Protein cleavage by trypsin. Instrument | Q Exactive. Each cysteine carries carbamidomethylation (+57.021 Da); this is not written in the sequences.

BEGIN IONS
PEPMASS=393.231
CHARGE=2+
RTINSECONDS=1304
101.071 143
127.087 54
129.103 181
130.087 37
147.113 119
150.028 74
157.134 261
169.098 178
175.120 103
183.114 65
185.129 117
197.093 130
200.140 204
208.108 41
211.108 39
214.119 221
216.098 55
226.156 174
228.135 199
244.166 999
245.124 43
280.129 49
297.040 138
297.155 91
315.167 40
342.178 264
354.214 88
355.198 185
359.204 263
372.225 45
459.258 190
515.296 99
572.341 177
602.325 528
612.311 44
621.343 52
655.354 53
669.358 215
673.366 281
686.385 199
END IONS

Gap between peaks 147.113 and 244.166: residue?
The match is proline (P): gap 97.053, residue mass 97.053.

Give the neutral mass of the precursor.
It comes to 784.447 Da, via (m/z − 1.00728) × 2.

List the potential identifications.
VNLSQPK
Certainty: very high, 99%

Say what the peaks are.
101.071 Imm-Q | 129.103 y1-18 | 130.087 y1-17 | 147.113 y1 | 197.093 b2-17 | 214.119 b2 | 226.156 y2-18 | 244.166 y2 | 297.155 NLS-18 internal | 315.167 NLS internal | 354.214 y3-18 | 355.198 y3-17 | 372.225 y3 | 459.258 y4 | 572.341 y5 | 621.343 b6-18 | 669.358 y6-17 | 686.385 y6

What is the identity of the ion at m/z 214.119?
The ion at m/z 214.119 is b2, corresponding to the first 2 residues (VN), charge 1+.

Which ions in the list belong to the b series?
b2.

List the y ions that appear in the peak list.
y1, y2, y3, y4, y5 and y6.